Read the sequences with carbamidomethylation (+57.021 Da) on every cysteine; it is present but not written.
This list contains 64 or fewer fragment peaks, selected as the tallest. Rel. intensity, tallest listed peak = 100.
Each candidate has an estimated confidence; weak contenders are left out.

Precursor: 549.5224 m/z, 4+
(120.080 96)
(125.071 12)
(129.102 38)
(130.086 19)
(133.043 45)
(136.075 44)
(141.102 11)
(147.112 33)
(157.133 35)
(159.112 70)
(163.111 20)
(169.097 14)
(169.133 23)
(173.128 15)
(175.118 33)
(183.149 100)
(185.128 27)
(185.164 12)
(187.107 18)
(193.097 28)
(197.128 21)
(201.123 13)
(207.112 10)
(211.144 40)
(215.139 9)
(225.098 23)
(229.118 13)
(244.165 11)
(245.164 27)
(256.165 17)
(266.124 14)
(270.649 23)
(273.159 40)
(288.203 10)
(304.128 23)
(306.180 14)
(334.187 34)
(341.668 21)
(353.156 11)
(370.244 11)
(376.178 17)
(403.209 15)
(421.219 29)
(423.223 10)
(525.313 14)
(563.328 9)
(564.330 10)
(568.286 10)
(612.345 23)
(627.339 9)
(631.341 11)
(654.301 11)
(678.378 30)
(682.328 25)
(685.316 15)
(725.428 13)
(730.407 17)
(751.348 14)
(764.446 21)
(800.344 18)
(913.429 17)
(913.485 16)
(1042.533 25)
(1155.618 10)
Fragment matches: 147.11 is y_1, 525.31 is y_4, 612.35 is y_5, 725.43 is y_6, 913.49 is y_8, 1042.53 is y_9, 1155.62 is y_10, 197.13 is b_2, 334.19 is b_3, 421.22 is b_4, 568.29 is b_5, 682.33 is b_6, 341.67 is b_6++, 129.10 is y_1-H2O, 130.09 is y_1-NH3, 370.24 is y_3-H2O, 403.21 is b_4-H2O, 169.13 is a_2, 353.16 is internal SHQ, 120.08 is immonium F, 133.04 is immonium C(cam)
Candidate sequences: {"[Delta:H(2)C(2)]-VAHSFNCTPIEGMLSHQLK": "high"}
Calculated mass: 2194.0663 Da; Precursor error: -2.7 ppm; Backbone bonds with an ion: 12 of 18; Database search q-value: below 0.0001; From protein: Proliferation-associated protein 2G4 (PA2G4, Q9UQ80); Stretches of unproven order: V1-A2, C7-P9, G12-M13, H16-L18

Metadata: Sample species: Homo sapiens. Recorded for this sample: strain: OCI-AML5; material: cells. Protease used: trypsin. How were the spectra acquired? On Q Exactive HF, using HCD.